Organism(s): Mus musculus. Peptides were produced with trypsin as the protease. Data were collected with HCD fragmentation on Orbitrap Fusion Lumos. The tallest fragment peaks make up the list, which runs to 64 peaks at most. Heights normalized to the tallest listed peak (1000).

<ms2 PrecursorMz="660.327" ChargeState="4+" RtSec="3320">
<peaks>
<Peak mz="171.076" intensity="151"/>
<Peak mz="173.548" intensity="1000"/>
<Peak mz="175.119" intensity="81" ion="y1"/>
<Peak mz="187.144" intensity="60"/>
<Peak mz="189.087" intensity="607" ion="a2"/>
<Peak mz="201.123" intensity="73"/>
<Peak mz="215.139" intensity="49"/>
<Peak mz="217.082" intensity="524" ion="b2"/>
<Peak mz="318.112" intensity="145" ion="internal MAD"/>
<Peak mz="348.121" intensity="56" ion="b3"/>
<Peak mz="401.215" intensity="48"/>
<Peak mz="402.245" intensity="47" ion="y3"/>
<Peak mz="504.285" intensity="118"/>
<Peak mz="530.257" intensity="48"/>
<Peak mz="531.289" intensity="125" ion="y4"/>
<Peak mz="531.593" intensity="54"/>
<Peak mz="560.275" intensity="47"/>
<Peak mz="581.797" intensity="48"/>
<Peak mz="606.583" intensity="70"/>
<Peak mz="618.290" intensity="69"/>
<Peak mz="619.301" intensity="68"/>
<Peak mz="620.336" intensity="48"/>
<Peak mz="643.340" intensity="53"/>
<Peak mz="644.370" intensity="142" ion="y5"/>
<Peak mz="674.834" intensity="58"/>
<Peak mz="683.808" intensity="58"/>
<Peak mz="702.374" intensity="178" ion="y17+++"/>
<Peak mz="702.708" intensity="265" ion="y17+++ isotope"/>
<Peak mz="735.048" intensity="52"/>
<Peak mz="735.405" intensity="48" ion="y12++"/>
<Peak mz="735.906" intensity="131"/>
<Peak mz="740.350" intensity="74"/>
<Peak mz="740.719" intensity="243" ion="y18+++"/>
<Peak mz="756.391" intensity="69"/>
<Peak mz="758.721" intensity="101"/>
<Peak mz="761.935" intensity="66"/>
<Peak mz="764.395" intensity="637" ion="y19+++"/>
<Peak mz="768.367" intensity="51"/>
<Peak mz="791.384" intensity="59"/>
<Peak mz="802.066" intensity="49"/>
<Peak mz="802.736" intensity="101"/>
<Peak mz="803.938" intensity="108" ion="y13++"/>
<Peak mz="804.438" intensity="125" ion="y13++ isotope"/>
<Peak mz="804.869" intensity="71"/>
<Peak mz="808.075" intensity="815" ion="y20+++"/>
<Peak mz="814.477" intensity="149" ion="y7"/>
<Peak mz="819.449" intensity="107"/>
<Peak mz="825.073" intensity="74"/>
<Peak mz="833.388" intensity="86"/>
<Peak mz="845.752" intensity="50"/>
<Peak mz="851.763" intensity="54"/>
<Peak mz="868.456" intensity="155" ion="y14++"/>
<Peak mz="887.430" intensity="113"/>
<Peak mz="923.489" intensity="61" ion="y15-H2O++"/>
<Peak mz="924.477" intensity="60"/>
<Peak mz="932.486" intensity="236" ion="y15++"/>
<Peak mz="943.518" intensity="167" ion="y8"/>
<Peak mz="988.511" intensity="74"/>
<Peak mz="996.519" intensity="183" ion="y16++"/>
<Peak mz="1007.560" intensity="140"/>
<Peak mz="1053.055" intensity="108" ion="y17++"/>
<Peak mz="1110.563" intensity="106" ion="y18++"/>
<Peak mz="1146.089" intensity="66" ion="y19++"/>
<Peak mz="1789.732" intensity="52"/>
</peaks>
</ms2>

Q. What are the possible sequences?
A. SEMADLQQEHQREIEGLLENIR
Match probability: 0.99

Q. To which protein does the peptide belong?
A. Kinesin-like protein KIF3A (Kif3a, P28741), residues 560 to 581.

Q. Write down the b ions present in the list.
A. b2 and b3.

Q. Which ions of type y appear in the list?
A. y1, y3, y4, y5, y7, y8, y12, y13, y14, y15, y16, y17, y18, y19 and y20.

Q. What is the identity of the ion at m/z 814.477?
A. Ion: y7. m/z: 814.477. Corresponds to the last 7 residues (GLLENIR), charge 1+.